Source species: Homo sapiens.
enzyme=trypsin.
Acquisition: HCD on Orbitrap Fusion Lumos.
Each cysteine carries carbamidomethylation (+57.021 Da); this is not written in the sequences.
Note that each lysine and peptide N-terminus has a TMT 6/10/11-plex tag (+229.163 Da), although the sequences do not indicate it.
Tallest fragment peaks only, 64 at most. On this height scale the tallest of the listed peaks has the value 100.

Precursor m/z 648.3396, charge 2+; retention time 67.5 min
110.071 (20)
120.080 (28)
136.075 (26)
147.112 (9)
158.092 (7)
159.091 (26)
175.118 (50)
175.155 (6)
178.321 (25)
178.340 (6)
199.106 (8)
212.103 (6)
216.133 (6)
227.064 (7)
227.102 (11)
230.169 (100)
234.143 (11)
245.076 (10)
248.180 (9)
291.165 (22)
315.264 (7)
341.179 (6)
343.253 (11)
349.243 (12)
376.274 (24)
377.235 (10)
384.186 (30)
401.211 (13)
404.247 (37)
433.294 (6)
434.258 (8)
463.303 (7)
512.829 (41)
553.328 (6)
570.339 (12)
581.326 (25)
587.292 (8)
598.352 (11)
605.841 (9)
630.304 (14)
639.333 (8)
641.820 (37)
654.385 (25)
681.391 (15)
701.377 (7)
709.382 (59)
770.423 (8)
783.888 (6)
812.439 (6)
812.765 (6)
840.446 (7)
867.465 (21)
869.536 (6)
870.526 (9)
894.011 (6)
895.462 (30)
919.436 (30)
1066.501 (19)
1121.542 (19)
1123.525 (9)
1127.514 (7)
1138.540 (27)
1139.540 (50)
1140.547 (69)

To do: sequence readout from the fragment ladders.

Neutral precursor mass: 1294.665 Da, from m/z 648.3396 at charge 2+.

y series, read from the C-terminus, starting from water plus a proton (19.018):
y1 175.118: +156.100 = R
y3 401.211: +226.093 = a gap that fits E + P (order open)
y4 587.292: +186.081 = W
y 919.436: +332.144 = a stretch that the mass alone does not identify
The whole peptide (MH+) lies 376.24 above the last y ion, matching F with the terminal +229.16

Series: b; read from: N-terminus; start: a proton (1.007):
b1 377.235: +376.228 = F with the terminal +229.16
b2 434.258: +57.023 = G
b3 581.326: +147.068 = F
b4 709.382: +128.056 = Q
b5 895.462: +186.080 = W
How far from the last b ion to MH+ minus water? 382.20 = a stretch that the mass alone does not identify

Putting the steps together: FGFQW[gap 226.093]R. This is not a full sequence.

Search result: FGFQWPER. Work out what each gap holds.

226.093 Da is PE, whose residues add up to 226.095.
The whole peptide comes to 1294.666 Da, against 1294.665 measured.

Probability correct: 0.99
Annotation:
- 120.080: imm. F
- 158.092: y1-NH3
- 159.091: imm. W
- 175.118: y1
- 230.169: whole tag
- 349.243: a1
- 377.235: b1
- 384.186: y3-NH3
- 401.211: y3
- 434.258: b2
- 553.328: a3
- 581.326: b3
- 587.292: y4
- 639.333: precursor-H2O^2+
- 681.391: a4
- 709.382: b4
- 867.465: a5
- 895.462: b5
- 919.436: y7